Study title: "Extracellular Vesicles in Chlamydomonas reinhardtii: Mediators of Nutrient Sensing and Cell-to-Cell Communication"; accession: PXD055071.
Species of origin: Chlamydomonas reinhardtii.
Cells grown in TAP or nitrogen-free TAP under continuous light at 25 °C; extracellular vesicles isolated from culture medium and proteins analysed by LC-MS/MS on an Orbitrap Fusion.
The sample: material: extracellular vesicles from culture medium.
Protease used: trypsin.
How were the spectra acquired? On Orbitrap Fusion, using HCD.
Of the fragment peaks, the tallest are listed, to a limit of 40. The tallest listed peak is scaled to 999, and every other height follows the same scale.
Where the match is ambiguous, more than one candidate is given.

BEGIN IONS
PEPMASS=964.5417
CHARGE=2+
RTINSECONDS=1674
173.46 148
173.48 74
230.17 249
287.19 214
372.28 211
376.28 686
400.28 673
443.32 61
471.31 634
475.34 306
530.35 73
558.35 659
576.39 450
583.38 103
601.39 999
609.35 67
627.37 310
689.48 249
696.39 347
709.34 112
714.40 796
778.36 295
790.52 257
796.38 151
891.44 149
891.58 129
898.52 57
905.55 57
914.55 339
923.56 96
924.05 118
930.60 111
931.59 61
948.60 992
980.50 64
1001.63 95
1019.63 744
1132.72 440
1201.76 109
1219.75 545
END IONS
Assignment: [+229.1629]-GLASC[+47.9847]SLAGTTLTVK[+229.1629]
Probability correct: 0.90
PTMs: a TMT 6/10/11-plex tag on the N-terminus, trioxidation on C5 and a TMT 6/10/11-plex tag on K15
Molecular formula: C76[13C]8H148N18[15N]2O28S
Theoretical neutral mass: 1927.0702 Da
Precursor error: -0.7 ppm
Intensity explained: 69%
Peak assignments: 948.60: y7; 1019.63: y8; 376.28: y1; 400.28: b2; 558.35: b4; 471.31: b3; 1219.75: y10; 576.39: y3; 1132.72: y9; 475.34: y2; 778.36: b6-H2O; 790.52: y5; 230.17: whole tag; 689.48: y4; 287.19: b1; 372.28: a2; 796.38: b6; 891.44: b7-H2O; 891.58: y6; 709.34: b5; 1001.63: y8-H2O; 530.35: a4; 980.50: b8; 443.32: a3